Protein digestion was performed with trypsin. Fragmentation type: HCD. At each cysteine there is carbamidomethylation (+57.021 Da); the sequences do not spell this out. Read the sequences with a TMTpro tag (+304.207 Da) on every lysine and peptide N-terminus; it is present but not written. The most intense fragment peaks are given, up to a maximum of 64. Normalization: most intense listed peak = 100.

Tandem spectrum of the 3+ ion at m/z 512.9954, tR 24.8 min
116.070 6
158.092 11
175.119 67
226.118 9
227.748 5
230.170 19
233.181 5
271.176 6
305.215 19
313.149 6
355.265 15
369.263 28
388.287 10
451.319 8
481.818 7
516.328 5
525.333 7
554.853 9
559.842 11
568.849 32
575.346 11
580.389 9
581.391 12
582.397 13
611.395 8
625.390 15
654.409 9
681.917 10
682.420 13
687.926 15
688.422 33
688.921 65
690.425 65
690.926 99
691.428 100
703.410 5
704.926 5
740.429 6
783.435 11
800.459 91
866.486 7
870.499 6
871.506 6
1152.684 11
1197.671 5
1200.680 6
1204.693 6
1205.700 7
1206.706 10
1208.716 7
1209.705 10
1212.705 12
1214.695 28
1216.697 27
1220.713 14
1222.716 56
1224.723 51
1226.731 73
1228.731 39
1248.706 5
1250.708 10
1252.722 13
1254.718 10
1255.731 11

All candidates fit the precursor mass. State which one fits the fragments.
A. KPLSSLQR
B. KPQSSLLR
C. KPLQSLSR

B, i.e. KPQSSLLR. Matching b and y ions: 4 for A, 9 for B and 4 for C.

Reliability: very strong
Peak annotations: y1-NH3 158.092, y1 175.119, y2-NH3 271.176, whole tag 305.215, int. PQS 313.149, b1++ 369.263, b3++ 481.818, b4-H2O++ 516.328, b4++ 525.333, b5-H2O++ 559.842, b5++ 568.849, y5 575.346, b6++ 625.390, y6 703.410, y7-NH3 783.435, y7 800.459